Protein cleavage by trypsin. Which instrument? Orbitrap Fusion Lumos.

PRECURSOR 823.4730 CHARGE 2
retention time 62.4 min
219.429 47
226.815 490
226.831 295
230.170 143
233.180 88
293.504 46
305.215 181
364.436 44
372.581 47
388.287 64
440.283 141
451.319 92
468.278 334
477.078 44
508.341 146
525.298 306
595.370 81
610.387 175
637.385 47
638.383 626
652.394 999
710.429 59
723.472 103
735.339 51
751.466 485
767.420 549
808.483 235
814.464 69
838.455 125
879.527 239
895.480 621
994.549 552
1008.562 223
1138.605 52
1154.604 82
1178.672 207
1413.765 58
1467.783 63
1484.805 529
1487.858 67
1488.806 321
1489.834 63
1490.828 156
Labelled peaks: 652.394: y4 | 638.383: b3 | 895.480: y7 | 994.549: b7 | 767.420: y5 | 751.466: b4 | 468.278: b1 | 525.298: b2 | 879.527: b6 | 808.483: b5 | 1008.562: y8 | 1178.672: y10 | 305.215: intact tag | 610.387: a3 | 508.341: y2 | 440.283: a1 | 838.455: y6 | 723.472: a4 | 451.319: y1 | 595.370: y3 | 814.464: parent-H2O^2 | 1138.605: b9
Suggested sequence: [+304.2071]-YGLIGAN[+0.9840]GSGK[+304.2071] (high, 99%)
Modifications: a TMTpro tag on the N-terminus, deamidation on N7 and a TMTpro tag on K11 | Formula: C61[13C]14H122N14[15N]4O22 | Monoisotopic mass: 1644.9332 Da | Precursor mass error: -1.1 ppm | Explained intensity: 70% | Bonds covered: 10 of 10 | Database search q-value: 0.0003 | Observed mass: 1644.931 Da